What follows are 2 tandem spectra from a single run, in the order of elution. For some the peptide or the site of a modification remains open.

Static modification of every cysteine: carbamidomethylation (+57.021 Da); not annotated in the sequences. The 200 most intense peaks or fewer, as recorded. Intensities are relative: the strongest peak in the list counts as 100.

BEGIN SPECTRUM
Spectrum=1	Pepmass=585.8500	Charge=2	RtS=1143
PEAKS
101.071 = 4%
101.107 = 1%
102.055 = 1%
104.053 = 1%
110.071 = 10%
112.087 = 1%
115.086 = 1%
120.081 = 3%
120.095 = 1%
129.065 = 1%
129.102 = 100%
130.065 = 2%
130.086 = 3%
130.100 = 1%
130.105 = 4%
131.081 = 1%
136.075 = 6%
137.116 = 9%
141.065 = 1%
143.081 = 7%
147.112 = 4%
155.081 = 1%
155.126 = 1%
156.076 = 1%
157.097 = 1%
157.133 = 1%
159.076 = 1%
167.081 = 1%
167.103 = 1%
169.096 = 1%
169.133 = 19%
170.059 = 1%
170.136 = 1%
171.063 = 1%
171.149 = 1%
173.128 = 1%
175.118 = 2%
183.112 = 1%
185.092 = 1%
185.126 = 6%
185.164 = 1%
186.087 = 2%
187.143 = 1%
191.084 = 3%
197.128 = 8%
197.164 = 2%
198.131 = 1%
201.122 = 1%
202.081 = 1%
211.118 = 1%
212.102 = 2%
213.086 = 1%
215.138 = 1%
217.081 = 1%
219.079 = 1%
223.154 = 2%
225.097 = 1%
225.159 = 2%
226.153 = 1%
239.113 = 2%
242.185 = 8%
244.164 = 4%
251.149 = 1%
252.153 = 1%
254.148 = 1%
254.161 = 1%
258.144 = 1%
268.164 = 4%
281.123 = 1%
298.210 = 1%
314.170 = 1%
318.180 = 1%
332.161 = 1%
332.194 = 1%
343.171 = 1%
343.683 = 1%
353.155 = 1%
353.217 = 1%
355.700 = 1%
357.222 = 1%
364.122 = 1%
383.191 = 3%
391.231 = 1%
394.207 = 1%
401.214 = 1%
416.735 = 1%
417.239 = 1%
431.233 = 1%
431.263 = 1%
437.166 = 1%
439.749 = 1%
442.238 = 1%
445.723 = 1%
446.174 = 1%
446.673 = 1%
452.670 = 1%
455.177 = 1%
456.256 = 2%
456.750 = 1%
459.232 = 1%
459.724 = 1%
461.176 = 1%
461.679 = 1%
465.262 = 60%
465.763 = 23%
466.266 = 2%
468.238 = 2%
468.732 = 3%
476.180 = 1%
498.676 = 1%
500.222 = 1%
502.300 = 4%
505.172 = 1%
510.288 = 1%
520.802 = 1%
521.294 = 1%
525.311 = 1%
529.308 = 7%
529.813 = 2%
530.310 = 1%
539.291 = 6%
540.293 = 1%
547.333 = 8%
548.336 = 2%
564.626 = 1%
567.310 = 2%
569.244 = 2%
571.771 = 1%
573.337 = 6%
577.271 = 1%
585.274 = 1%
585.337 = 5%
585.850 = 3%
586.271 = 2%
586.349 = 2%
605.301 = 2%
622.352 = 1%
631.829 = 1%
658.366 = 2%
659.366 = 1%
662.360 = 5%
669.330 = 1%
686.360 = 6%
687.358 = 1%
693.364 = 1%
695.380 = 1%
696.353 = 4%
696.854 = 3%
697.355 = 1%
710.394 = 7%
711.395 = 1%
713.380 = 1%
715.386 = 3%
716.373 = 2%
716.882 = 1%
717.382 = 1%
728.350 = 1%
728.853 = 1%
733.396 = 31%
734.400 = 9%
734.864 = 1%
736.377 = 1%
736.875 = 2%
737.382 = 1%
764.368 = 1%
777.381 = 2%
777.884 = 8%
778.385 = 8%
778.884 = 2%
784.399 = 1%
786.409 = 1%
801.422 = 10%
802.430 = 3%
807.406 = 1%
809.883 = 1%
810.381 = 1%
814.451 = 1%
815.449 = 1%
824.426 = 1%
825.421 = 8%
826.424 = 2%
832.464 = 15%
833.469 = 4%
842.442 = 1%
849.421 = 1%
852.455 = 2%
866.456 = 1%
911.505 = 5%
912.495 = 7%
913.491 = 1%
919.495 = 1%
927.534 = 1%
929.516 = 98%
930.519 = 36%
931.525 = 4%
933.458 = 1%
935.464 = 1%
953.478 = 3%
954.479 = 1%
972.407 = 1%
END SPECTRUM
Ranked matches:
1. LKPVADRFPK [almost certain, 99%]
Mods: none | Elemental formula: C55H91N15O13 | From protein: YY1-associated protein 1 (YY1AP1, Q9H869) | Organism: Homo sapiens | Stretches of unproven order: none
Fragment matches: immonium K (101.107), immonium R-NH3 (112.087), immonium F (120.081), y1-H2O (129.102), y1-NH3 (130.086), y1 (147.112), internal-PV-CO (169.133), internal-PV-CO isotope (170.136), internal-PV (197.128), internal-PV isotope (198.131), b2-NH3 (225.159), y2-H2O (226.153), b2 (242.185), y2 (244.164), internal-PVA (268.164), internal-ADR (343.171), internal-PVAD (383.191), y3 (391.231), y7++ (416.735), y7++ isotope (417.239), internal-VADR (442.238), y8-H2O++ (456.256), y8-NH3++ (456.750), y8++ (465.262), y8++ isotope (465.763), y8++ 2nd isotope (466.266), y9++ (529.308), y9++ isotope (529.813), y9++ 2nd isotope (530.310), internal-PVADR (539.291), internal-PVADR isotope (540.293), y4 (547.333), y4 isotope (548.336), prec++ (585.850), prec++ isotope (586.349), y5 (662.360), internal-PVADRF (686.360), internal-PVADRF isotope (687.358), y6-H2O (715.386), y6-NH3 (716.373), y6-NH3 isotope (717.382), y6 (733.396), y6 isotope (734.400), y7-H2O (814.451), y7-H2O isotope (815.449), y7 (832.464), y7 isotope (833.469), y8-H2O (911.505), y8-NH3 (912.495), y8-NH3 isotope (913.491), b8 (927.534), y8 (929.516), y8 isotope (930.519), y8 2nd isotope (931.525)

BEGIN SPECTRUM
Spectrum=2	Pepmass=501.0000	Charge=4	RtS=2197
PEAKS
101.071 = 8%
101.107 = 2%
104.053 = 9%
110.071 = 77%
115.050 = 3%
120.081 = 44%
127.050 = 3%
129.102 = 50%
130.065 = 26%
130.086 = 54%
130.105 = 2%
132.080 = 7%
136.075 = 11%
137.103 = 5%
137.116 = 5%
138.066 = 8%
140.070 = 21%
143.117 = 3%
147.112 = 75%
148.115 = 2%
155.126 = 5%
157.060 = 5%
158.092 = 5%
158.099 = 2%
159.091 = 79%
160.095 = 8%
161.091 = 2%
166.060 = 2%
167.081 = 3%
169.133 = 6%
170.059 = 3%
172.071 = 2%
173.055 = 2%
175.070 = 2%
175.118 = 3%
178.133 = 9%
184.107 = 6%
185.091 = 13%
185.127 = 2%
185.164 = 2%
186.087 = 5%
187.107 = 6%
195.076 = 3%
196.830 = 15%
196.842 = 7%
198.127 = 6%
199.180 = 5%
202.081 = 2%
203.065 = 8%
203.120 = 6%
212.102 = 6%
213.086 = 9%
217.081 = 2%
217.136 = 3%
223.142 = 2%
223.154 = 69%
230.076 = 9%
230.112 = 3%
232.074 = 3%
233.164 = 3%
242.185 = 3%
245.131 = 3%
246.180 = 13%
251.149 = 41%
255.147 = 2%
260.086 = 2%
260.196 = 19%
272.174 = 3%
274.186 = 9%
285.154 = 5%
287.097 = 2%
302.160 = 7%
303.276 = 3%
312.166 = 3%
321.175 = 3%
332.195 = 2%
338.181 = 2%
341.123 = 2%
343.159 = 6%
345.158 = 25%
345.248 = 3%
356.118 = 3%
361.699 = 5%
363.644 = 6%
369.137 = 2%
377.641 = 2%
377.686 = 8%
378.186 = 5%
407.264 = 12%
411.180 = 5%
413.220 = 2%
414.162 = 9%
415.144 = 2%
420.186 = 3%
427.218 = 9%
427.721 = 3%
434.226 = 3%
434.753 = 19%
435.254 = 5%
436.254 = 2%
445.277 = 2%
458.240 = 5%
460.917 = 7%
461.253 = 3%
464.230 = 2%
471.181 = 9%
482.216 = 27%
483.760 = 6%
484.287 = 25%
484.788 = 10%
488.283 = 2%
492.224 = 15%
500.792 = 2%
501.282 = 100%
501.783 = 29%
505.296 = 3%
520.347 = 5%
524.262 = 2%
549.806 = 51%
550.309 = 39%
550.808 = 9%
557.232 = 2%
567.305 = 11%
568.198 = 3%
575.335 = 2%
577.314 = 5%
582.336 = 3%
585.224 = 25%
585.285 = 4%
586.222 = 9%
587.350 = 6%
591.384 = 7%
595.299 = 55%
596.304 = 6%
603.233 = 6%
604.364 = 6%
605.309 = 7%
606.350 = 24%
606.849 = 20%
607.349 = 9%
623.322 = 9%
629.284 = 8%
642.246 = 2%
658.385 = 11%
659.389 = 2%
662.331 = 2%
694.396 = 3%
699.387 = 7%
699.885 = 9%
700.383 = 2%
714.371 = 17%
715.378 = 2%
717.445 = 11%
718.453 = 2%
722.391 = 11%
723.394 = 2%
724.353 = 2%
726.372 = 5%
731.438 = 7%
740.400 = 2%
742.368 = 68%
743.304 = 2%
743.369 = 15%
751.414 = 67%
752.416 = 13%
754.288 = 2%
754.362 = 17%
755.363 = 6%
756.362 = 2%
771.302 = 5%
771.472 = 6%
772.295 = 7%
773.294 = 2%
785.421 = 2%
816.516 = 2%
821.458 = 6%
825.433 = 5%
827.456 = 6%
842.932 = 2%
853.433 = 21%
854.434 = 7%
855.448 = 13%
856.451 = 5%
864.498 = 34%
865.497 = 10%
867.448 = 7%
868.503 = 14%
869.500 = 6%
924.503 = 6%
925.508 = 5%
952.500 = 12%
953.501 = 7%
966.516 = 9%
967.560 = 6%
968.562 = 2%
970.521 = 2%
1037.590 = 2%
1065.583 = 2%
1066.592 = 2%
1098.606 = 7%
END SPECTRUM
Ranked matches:
1. QTSDGNWLMVHRTEVVK via the M+1 peak [more likely than not, 80%]
2. QTSDGN[Deamidated]WLMVHRTEVVK [less likely, 10%]
From protein: Copine-3 (CPNE3, O75131) | Organism: Homo sapiens
Fragment matches under the best match: a1 (101.071), immonium K (101.107), immonium M (104.053), immonium H (110.071), y1-H2O (129.102), y1-NH3 (130.086), y1-H2O isotope (130.105), y1 (147.112), y1 isotope (148.115), immonium W (159.091), immonium W isotope (160.095), b2-H2O (212.102), b2-NH3 (213.086), b2 (230.112), y2 (246.180), internal-SDG (260.086), internal-DGN (287.097), y3 (345.248), b4-H2O (414.162), b4-NH3 (415.144), y7++ (434.753), y7++ isotope (435.254), b5-H2O (471.181), y8++ (484.287), y8++ isotope (484.788), y9++ (549.806), y9++ isotope (550.309), y9++ 2nd isotope (550.808), y5 (575.335), b6-H2O (585.224), b6-H2O isotope (586.222), b6 (603.233), y10++ (606.350), y10++ isotope (606.849), y10++ 2nd isotope (607.349), y11++ (699.387), y11++ isotope (699.885), y11++ 2nd isotope (700.383), y6 (731.438), b7-H2O (771.302), b7-NH3 (772.295), b7-NH3 isotope (773.294), y7 (868.503), y7 isotope (869.500), y8 (967.560), y8 isotope (968.562), y9 (1098.606)

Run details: The sample was sourced from Homo sapiens. Sample details: strain: HEK293; material: cells; extract: total proteome; method: SILAC labelling; fraction: 11. Cleavage enzyme: trypsin. Fragment ions were generated by HCD.